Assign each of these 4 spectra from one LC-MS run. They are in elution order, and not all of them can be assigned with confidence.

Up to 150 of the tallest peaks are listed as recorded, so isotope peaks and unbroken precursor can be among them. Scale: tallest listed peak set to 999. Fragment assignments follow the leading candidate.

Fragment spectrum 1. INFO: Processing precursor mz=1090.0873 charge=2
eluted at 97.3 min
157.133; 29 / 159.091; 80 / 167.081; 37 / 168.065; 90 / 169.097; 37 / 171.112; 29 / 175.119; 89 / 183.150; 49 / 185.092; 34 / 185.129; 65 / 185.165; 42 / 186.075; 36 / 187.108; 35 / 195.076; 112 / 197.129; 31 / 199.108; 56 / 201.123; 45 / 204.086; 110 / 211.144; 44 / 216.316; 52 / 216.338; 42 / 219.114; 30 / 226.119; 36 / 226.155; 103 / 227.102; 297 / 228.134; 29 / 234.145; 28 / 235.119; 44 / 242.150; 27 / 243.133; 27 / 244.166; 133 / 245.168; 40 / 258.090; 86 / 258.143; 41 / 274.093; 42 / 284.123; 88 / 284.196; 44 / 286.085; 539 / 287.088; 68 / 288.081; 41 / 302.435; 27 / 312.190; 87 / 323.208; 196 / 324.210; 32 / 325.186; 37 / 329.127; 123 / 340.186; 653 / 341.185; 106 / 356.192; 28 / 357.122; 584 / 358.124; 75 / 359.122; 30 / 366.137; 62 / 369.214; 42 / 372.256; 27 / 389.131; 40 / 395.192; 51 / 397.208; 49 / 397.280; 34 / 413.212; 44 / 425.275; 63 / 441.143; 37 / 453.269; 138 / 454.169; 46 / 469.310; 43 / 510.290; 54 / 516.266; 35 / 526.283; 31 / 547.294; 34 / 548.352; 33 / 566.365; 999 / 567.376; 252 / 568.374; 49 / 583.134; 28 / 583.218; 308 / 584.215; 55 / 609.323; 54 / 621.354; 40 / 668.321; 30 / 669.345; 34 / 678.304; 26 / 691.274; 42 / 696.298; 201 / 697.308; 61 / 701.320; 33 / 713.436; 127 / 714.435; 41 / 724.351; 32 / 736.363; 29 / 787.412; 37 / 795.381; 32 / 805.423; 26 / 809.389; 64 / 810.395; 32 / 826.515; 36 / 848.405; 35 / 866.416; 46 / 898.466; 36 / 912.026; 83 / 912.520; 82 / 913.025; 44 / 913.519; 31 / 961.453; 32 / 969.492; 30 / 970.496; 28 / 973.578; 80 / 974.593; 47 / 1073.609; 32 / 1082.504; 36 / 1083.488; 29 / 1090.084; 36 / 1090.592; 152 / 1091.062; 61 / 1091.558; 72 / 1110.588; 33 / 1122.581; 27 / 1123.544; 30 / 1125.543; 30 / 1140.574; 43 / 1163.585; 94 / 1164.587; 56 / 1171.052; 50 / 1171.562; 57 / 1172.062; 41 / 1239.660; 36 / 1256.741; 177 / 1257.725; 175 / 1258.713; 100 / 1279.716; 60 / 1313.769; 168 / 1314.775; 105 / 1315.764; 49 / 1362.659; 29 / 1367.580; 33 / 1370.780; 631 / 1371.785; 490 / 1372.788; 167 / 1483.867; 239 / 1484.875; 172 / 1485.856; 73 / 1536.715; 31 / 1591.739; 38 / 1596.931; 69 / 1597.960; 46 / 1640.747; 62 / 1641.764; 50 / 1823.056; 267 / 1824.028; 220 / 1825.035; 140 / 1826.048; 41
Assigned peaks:
int(PS-H2O): 167.081
int(PA): 169.097
int(LG): 171.112
int(PS): 185.092
int(SV): 187.108
int(PE-CO): 199.108
y2-H2O: 226.155
int(PE): 227.102
int(LGG): 228.134
int(EL): 243.133
y2: 244.166
y2 isotope: 245.168
a2: 258.090
int(LLG): 284.196
b2: 286.085
b2 isotope: 287.088
int(PPK): 323.208
int(PPK) isotope: 324.210
int(LGGP): 325.186
a3: 329.127
int(PEL): 340.186
b3: 357.122
b3 isotope: 358.124
y3: 372.256
int(PAPE): 395.192
int(PELL): 453.269
b4: 454.169
y4: 469.310
int(PELLG): 510.290
y5: 566.365
b5: 583.218
b6-H2O: 678.304
b6: 696.298
b6 isotope: 697.308
y6: 713.436
y6 isotope: 714.435
b7: 809.389
b7 isotope: 810.395
y7: 826.515
b8-H2O: 848.405
b8: 866.416
y17++: 912.026
y17++ isotope: 912.520
y17++ 2nd isotope: 913.025
y17++ 3rd isotope: 913.519
y8: 973.578
precursor++: 1090.084
y11: 1256.741
y12: 1313.769
y12 isotope: 1314.775
y13: 1370.780
y13 isotope: 1371.785
y13 2nd isotope: 1372.788
y14: 1483.867
y14 isotope: 1484.875
y15: 1596.931
y17: 1823.056
Proposed sequence: (+27.99)-C(+57.02)PAPELLGGPSVFLFPPKPK
Posterior probability: 90%
Also possible: nothing close
Modified residues: formylation on the N-terminus and carbamidomethylation on C1

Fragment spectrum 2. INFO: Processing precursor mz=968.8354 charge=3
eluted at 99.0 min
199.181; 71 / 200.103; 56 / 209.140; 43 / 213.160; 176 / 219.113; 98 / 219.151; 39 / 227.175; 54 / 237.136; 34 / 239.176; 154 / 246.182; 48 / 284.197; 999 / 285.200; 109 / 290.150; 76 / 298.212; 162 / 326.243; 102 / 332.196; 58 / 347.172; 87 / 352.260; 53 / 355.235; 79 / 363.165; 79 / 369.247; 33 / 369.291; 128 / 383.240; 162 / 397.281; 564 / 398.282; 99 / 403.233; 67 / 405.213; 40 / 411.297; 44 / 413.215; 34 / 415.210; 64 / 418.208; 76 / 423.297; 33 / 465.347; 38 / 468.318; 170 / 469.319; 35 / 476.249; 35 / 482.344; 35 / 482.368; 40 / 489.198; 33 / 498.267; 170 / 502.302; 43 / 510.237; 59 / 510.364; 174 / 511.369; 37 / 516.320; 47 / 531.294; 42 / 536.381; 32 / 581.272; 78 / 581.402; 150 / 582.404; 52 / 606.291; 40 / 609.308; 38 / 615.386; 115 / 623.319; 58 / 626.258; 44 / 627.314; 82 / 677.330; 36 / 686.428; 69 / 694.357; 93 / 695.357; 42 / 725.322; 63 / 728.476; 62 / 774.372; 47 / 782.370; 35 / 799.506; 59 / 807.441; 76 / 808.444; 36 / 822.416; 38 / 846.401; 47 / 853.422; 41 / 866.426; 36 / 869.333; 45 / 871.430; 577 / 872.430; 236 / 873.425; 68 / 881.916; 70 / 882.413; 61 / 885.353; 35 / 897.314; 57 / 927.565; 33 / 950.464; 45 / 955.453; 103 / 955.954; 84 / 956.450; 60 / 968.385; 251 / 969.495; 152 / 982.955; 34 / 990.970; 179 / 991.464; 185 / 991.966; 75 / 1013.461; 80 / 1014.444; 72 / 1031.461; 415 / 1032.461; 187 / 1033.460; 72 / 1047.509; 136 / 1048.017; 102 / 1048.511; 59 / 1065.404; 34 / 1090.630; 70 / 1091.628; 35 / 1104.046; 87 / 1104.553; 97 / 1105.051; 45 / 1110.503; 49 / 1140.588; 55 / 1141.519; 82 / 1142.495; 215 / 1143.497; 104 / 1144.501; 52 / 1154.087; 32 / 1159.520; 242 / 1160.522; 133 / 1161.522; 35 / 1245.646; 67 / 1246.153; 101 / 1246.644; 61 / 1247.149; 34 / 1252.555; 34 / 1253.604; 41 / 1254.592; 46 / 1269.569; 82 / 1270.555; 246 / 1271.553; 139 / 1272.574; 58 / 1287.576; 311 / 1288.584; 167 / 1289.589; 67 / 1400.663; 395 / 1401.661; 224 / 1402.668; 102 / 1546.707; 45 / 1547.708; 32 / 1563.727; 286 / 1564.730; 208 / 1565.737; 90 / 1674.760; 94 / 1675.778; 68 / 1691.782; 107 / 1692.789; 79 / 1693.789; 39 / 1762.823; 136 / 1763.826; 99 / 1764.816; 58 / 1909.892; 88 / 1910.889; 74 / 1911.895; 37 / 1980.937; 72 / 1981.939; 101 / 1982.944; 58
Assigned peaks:
y2: 246.182
int(LIA): 298.212
int(LVL): 326.243
int(IAF): 332.196
int(FSQ): 363.165
y3: 383.240
int(VLIA): 397.281
int(VLIA) isotope: 398.282
int(QYL): 405.213
int(PFDE): 489.198
int(PFDEH): 626.258
y5: 627.314
int(PFDEHV): 725.322
y6: 774.372
y12++: 782.370
y13++: 846.401
y7-H2O: 853.422
y7: 871.430
y7 isotope: 872.430
y8-H2O: 1013.461
y8-NH3: 1014.444
y8: 1031.461
y8 isotope: 1032.461
y8 2nd isotope: 1033.460
y9-H2O: 1141.519
y9-NH3: 1142.495
y9-NH3 isotope: 1143.497
y9-NH3 2nd isotope: 1144.501
y9: 1159.520
y9 isotope: 1160.522
y9 2nd isotope: 1161.522
y10-H2O: 1269.569
y10-NH3: 1270.555
y10-NH3 isotope: 1271.553
y10: 1287.576
y10 isotope: 1288.584
y10 2nd isotope: 1289.589
y11: 1400.663
y11 isotope: 1401.661
y11 2nd isotope: 1402.668
y12-NH3: 1546.707
y12-NH3 isotope: 1547.708
y12: 1563.727
y12 isotope: 1564.730
y12 2nd isotope: 1565.737
y13-NH3: 1674.760
y13: 1691.782
y13 isotope: 1692.789
y13 2nd isotope: 1693.789
Proposed sequence: HFKGLVLIAFSQYLQQC(+57.02)PFDEHVK
Posterior probability: 85%
Also possible: nothing close
Modified residues: carbamidomethylation on C17

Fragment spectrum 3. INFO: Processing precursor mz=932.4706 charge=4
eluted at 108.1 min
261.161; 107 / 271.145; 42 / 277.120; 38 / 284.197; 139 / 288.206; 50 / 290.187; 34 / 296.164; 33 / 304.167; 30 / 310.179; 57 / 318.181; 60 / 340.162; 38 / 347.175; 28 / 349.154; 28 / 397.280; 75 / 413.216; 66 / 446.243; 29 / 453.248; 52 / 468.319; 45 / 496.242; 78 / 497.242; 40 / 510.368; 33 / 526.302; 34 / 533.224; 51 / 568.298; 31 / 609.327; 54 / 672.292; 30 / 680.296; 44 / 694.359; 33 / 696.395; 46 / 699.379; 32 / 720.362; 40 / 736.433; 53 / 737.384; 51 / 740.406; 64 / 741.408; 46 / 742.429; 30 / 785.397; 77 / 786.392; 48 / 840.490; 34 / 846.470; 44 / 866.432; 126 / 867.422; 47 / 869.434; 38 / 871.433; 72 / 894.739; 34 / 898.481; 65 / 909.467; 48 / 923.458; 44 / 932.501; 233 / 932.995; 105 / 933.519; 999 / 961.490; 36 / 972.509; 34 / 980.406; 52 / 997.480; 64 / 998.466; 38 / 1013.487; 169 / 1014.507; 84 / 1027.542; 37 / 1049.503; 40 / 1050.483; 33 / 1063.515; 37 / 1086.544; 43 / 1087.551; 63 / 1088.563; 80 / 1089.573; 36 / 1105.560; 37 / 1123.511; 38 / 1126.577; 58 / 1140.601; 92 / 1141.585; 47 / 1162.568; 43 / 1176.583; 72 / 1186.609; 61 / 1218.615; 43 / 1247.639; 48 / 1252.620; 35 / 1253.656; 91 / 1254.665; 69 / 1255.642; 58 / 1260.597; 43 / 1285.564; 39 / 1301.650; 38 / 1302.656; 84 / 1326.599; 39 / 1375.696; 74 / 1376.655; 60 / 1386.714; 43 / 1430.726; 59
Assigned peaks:
y5-H2O++: 296.164
y2: 310.179
int(PQN): 340.162
int(PQNL): 453.248
y4: 496.242
y4 isotope: 497.242
int(PLVEE): 568.298
y5: 609.327
y6-NH3: 720.362
y6: 737.384
y7: 866.432
b24+++: 997.480
y8: 1013.487
y17++: 1063.515
y9: 1126.577
b10: 1247.639
y10: 1255.642
b11: 1376.655
Proposed sequence: (+43.01)-VFDEFKPLVEEPQNLIKQNC(+57.02)ELFEQLGEYK
Posterior probability: 20%
Also possible: VFDEFK(+43.01)PLVEEPQNLIKQNC(+57.02)ELFEQLGEYK [10%]

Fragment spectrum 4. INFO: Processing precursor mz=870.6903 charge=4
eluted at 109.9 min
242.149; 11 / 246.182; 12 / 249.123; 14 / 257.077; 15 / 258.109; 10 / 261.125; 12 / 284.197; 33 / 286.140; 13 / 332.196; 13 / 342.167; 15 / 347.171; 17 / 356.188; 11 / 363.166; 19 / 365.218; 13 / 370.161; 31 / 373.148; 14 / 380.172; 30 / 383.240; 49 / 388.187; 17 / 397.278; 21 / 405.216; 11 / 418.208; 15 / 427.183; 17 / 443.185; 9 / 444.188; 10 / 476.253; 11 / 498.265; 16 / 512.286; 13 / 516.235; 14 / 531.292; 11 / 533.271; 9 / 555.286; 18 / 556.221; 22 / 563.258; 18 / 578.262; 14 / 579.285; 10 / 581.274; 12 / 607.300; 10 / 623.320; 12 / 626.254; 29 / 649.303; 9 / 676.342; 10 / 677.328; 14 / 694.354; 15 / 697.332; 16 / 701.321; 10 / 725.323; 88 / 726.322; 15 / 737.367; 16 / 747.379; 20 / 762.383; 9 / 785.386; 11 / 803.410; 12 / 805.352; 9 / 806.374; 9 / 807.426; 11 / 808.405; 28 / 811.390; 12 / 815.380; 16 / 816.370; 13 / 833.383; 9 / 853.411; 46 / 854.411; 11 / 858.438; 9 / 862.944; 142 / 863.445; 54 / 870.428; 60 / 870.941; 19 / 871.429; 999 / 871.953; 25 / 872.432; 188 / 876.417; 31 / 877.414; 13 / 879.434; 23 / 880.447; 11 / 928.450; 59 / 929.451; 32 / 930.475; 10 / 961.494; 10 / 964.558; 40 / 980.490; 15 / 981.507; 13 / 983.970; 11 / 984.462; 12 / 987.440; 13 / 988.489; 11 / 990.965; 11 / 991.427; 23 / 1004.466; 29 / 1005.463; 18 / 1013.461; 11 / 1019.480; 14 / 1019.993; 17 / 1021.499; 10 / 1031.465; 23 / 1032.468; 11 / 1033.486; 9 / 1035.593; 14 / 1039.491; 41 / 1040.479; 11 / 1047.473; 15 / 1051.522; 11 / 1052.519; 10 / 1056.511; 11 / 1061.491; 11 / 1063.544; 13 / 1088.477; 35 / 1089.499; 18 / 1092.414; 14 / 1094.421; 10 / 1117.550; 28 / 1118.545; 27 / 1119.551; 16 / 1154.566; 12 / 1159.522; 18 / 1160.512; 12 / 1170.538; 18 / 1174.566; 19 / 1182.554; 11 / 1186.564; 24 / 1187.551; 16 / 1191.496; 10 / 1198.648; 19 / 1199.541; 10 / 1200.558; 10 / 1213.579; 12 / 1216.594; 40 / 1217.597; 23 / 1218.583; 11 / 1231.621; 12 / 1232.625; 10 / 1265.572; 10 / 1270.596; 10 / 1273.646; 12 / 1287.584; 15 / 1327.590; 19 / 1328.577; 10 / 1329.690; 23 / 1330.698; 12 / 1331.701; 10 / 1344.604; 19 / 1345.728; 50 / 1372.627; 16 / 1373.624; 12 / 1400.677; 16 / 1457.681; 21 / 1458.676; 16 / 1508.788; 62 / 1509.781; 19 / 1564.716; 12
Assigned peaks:
y2: 246.182
b3: 286.140
y3: 383.240
y4: 555.286
y7: 928.450
y7 isotope: 929.451
y15++: 983.970
b9-NH3: 987.440
b9: 1004.466
b9 isotope: 1005.463
y16++: 1019.480
y8: 1088.477
b10: 1117.550
b10 isotope: 1118.545
b10 2nd isotope: 1119.551
y10-NH3: 1327.590
b12: 1329.690
b12 isotope: 1330.698
b12 2nd isotope: 1331.701
y10: 1344.604
y11: 1457.681
y11 isotope: 1458.676
Proposed sequence: DLGEENFKALVLIAFAQYLQQC(+57.02)PFED(+57.02)HVK
Posterior probability: 20%
Also possible: DLGEENFKALVLIAFAQYLQQC(+57.02)PFE(+57.02)DHVK [15%]

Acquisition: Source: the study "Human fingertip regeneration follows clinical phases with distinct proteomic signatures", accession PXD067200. The analysed material came from Homo sapiens. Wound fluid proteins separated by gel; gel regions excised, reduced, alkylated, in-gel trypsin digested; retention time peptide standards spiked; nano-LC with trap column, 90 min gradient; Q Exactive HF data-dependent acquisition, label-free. Sample details: material: wound fluid; clinical group: fingertip amputation wound; treatment: silicone finger cap. Digestion protease: trypsin. Mass spectrometer used: Q Exactive HF.